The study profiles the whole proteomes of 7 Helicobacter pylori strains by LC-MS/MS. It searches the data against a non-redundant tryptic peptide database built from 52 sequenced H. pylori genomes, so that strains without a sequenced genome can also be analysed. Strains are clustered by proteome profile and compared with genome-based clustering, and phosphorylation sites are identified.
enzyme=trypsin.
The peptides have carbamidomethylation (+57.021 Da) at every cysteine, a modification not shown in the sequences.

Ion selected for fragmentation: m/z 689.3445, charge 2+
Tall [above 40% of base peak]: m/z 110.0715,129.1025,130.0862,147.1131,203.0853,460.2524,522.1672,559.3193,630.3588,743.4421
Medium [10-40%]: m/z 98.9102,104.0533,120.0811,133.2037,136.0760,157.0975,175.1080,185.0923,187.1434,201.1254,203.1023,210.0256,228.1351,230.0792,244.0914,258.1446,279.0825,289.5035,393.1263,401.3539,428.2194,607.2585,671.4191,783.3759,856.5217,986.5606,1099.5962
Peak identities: 104.05 [imm. M] | 129.10 [y1-18] | 130.09 [y1-17] | 147.11 [y1] | 244.09 [internal NE] | 258.14 [y2-17] | 279.08 [b2] | 393.13 [b3] | 460.25 [y4] | 522.17 [b4] | 559.32 [y5] | 630.36 [y6] | 743.44 [y7] | 856.52 [y8] | 1099.60 [y10]
Best hit: M(+15.99)MNEIIAVANQK, probability 0.60 or MM(+15.99)NEIIAVANQK, probability 0.40
Positional isomers that this scan does not fully resolve.